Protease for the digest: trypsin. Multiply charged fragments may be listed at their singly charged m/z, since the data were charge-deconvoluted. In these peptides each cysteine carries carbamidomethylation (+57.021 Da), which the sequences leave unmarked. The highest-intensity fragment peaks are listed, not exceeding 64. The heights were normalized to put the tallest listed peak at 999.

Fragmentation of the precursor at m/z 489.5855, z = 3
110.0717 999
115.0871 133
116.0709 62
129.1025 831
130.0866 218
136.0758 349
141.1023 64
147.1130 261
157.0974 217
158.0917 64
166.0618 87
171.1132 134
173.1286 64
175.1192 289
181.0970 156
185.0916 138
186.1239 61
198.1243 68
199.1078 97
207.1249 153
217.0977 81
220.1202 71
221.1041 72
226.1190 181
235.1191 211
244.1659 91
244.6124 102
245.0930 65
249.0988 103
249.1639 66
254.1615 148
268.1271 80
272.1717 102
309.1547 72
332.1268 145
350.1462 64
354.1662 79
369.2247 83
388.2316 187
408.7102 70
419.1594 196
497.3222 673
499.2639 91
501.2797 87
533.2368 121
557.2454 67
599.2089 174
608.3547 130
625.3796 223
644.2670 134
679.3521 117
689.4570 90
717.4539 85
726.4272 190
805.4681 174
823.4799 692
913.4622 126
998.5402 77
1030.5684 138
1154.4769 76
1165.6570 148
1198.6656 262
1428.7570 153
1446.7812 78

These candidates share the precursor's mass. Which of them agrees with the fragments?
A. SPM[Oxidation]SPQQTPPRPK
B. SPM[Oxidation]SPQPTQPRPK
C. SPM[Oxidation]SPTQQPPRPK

Option B. In terms of matched b and y ions, the counts are 9 for A, 11 for B and 7 for C.

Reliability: high, 99%
Ions assigned: 129.1025 = y1-H2O, 130.0866 = y1-NH3, 147.1130 = y1, 157.0974 = a2, 185.0916 = b2, 244.1659 = y2, 249.1639 = y4 2+, 268.1271 = b3-CH4SO, 332.1268 = b3, 419.1594 = b4, 497.3222 = y4, 608.3547 = y5-NH3, 625.3796 = y5, 644.2670 = b6, 726.4272 = y6, 805.4681 = y7-H2O, 823.4799 = y7